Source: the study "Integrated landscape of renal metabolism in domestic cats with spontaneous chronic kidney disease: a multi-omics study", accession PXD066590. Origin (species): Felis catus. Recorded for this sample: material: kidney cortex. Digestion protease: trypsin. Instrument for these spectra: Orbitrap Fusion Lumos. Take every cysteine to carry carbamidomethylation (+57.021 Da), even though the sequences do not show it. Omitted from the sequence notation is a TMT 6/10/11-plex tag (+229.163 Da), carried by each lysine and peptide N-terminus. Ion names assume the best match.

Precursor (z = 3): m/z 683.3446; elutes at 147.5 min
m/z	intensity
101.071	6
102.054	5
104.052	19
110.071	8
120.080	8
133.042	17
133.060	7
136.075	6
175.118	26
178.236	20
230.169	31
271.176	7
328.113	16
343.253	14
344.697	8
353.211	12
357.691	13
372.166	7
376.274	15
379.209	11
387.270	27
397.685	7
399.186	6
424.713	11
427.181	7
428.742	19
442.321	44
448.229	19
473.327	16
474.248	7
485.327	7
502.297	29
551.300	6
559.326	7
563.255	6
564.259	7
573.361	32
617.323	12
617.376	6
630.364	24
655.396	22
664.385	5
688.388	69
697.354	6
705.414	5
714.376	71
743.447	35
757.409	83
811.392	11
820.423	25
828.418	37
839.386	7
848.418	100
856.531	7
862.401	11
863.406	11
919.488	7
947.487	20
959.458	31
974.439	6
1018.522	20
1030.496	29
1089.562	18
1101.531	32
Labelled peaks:
y1 +R	175.12
y3 +VL	387.27
y4 +D	502.30
y5 +D	617.32
y6 +P	714.38
y6++	357.69
y7 +N	828.42
y8 +M	959.46
y9 +A	1030.50
y10 +A	1101.53
b1 +L	343.25
b2 +V	442.32
b3 +M	573.36
b4 +D	688.39
b5 +C	848.42
b6 +V	947.49
b7 +A	1018.52
b8 +A	1089.56
y2-NH3	271.18
y6-NH3	697.35
y7-NH3	811.39
a5	820.42
a6	919.49
int(PDD)	328.11
int(PDDV)	427.18
Imm-M	104.05
Imm-C(cam)	133.04
tag ion	230.17
Possible sequences:
  LVMDCVAAMNPDDVLR [secure]
PTMs: only the fixed ones
Calculated monoisotopic mass: 2047.0103 Da
Precursor error: +0.8 ppm
Bonds covered: 14 of 15
From protein: 3'(2'),5'-bisphosphate nucleotidase 1 (BPNT1, M3XEI7)
Precursor neutral mass: 2047.012 Da